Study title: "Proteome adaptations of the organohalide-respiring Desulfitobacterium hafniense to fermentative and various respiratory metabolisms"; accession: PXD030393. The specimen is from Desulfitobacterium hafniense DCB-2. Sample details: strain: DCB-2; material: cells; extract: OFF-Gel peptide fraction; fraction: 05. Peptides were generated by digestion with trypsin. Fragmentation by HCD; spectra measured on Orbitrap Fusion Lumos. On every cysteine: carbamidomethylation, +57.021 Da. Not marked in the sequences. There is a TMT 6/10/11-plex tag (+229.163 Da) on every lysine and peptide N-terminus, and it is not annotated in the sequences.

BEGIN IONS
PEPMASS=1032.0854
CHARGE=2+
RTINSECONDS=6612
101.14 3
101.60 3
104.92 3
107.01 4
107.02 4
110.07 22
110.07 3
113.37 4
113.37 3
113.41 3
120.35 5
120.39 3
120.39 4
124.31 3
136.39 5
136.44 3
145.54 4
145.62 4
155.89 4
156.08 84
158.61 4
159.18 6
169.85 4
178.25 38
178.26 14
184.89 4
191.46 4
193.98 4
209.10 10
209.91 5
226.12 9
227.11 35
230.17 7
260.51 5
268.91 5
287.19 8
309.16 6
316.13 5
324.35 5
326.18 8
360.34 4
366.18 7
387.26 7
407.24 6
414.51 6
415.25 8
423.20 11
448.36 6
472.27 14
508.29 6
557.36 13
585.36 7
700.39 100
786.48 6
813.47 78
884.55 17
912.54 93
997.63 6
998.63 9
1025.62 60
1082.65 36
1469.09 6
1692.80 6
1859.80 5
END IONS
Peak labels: 156.08: y(1), 227.11: y(2), 326.18: y(3), 287.19: b(1), 415.25: b(2), 472.27: b(3), 585.36: b(4), 700.39: b(5), 813.47: b(6), 912.54: b(7), 1025.62: b(8), 1082.65: b(9), 209.10: y(2)-H2O, 387.26: a(2), 557.36: a(4), 884.55: a(7), 997.63: a(8), 226.12: int GPA, 316.13: int PAM(ox), 110.07: H immonium, 230.17: whole tag
Peptide candidates:
* GQGIDLVIGPAM(ox)GGILVAH - 95%
PTMs: oxidation on M12; Formula: C89[13C]4H156N23[15N]O26S; Calculated monoisotopic mass: 2062.1448 Da; Precursor mass error: +5.6 ppm; Share of listed intensity explained: 72%; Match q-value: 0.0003; Protein: Orotate phosphoribosyltransferase (pyrE, B8FT06); Protein positions: 65-83; Protein's organism: Desulfitobacterium hafniense; Measured neutral mass: 2062.156 Da; Peptide ends: one end was not made by the enzyme; Stretches of unproven order: P10-L16